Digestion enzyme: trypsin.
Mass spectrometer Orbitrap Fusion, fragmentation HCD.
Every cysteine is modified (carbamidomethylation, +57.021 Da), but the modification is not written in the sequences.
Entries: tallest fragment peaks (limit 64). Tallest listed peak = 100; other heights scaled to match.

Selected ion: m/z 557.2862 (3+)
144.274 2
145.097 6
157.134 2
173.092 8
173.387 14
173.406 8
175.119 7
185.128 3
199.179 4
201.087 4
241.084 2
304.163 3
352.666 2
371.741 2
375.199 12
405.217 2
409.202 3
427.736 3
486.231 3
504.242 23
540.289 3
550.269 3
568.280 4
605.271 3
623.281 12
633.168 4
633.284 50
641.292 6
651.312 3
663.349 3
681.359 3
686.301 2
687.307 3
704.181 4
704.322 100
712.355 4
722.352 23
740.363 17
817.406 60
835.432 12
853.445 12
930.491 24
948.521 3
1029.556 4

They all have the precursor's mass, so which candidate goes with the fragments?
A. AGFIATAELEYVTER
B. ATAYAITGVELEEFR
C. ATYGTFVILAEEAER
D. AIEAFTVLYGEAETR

The answer is C, ATYGTFVILAEEAER.

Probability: 0.99
Ions assigned: y1 = 175.119, y2 = 304.163, y3 = 375.199, y4 = 504.242, y5 = 633.284, y6 = 704.322, y6++ = 352.666, y7 = 817.406, y7++ = 409.202, y8 = 930.491, y9 = 1029.556, b2 = 173.092, b6 = 641.292, b7 = 740.363, b8 = 853.445, y4-H2O = 486.231, b6-H2O = 623.281, b7-H2O = 722.352, b8-H2O = 835.432, b9-H2O = 948.521, a2 = 145.097, int(LA-CO) = 157.134, int(LA) = 185.128, int(AE) = 201.087